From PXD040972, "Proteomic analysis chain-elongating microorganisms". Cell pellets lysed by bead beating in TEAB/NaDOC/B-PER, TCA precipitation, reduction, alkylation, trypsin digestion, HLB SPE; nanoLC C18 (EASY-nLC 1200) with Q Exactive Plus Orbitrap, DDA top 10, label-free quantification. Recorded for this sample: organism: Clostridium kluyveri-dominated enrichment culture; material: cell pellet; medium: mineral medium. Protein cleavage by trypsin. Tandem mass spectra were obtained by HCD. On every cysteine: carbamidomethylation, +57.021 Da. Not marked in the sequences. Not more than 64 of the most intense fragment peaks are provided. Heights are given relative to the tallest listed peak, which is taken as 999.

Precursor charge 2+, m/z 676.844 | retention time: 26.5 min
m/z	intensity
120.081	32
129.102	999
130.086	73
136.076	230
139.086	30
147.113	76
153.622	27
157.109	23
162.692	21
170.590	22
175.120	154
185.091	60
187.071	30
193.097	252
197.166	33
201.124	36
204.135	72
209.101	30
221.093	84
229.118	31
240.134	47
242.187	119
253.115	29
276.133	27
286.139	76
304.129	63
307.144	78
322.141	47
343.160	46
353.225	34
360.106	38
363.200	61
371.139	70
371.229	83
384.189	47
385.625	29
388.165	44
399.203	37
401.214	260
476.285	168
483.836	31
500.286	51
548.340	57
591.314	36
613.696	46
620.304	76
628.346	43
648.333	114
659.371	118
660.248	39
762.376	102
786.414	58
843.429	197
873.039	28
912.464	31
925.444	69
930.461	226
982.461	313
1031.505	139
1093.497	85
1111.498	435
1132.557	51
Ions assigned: 136.076 is imm Y | 157.109 is y1-H2O | 175.120 is y1 | 242.187 is b2 | 286.139 is internal-GDL | 363.200 is y3 | 371.229 is b3 | 476.285 is y4 | 591.314 is b5 | 620.304 is y11++ | 648.333 is y6 | 762.376 is b7 | 925.444 is y8 | 982.461 is y9 | 1093.497 is y10-H2O | 1111.498 is y10
Best candidate: LKEGYNGDLTSR
Certainty: 65%
Competing matches: LKEGYNGDITSR [35%]
The sequence fits with Ile and with Leu.
Neutral mass: 1351.673 Da